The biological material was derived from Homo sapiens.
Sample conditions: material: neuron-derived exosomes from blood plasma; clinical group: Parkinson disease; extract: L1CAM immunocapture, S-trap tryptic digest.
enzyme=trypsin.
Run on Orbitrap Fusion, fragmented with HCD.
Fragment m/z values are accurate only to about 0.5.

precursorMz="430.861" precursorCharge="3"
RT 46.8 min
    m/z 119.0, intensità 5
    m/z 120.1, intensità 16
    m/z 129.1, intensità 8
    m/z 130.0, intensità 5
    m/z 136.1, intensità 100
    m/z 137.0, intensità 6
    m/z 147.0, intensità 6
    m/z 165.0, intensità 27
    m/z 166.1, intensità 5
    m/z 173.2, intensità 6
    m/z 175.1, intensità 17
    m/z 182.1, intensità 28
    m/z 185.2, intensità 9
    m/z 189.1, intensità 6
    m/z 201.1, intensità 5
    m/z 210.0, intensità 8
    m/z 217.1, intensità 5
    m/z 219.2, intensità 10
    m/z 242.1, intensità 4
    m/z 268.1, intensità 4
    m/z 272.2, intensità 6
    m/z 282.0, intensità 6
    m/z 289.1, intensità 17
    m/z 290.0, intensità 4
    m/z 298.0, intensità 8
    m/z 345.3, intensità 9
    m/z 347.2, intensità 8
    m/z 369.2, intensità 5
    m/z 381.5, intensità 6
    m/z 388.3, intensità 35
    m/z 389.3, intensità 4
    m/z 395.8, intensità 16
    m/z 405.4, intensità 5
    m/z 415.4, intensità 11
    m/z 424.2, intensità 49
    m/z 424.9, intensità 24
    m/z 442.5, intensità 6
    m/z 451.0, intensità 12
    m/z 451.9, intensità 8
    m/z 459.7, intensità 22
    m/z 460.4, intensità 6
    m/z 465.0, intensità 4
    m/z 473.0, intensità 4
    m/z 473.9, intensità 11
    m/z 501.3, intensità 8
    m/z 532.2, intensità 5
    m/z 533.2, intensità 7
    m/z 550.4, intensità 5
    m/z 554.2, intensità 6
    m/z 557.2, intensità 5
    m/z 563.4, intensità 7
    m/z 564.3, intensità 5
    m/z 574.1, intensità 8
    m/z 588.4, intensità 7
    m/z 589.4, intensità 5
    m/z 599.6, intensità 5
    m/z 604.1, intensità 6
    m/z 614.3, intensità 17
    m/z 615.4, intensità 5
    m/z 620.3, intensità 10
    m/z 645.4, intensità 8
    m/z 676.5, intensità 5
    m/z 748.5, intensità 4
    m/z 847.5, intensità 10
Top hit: C(cam)HAGHLNGVYY [confident]
Modified residues: carbamidomethylation on C1; Chemical formula: C57H79N17O16S; Monoisotopic mass: 1289.5611 Da; Matched intensity: 39%; Backbone bonds with an ion: 8 of 10; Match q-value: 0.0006; Protein's organism: Homo sapiens
Peak assignments: {"y1": 182.1, "y2": 345.3, "y4": 501.3, "b2": 298.0, "b3": 369.2, "b3++": 185.2, "b5": 563.4, "b6": 676.5, "b7++": 395.8, "b8": 847.5, "b8++": 424.2, "b9++": 473.9, "b8-H2O++": 415.4, "imm. Y": 136.1}